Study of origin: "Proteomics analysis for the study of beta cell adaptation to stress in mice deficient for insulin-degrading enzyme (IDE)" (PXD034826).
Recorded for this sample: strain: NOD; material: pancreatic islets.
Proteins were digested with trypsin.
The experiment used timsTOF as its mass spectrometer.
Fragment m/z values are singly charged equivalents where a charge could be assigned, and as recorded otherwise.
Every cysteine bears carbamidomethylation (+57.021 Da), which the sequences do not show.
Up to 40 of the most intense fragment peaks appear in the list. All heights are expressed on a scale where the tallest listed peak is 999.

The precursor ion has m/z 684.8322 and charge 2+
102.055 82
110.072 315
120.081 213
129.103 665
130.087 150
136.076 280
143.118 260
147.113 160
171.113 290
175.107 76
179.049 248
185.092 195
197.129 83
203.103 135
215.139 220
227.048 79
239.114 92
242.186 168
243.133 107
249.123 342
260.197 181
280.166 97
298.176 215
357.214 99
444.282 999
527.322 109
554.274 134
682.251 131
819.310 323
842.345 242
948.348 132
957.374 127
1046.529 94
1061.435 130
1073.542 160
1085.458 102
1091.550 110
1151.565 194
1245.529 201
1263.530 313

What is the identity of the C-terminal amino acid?
It is cysteine (C).

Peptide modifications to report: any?
No, nothing to report.

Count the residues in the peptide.
It has 12 residues.

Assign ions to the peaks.
110.072 = immonium H, 143.118 = a2, 171.113 = b2, 179.049 = y1, 357.214 = int(LKD), 527.322 = b5, 842.345 = y7, 957.374 = y8, 1073.542 = b10-H2O, 1091.550 = b10

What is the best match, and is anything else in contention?
AVLKDPNDHTVC (confident, 99%)

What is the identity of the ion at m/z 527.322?
The identity of the m/z 527.322 peak is b5: the first 5 residues (AVLKD), charge 1+.

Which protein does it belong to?
NADH-cytochrome b5 reductase 3 (Cyb5r3, Q9DCN2), residues 193 to 204.

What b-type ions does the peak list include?
b2, b5 and b10.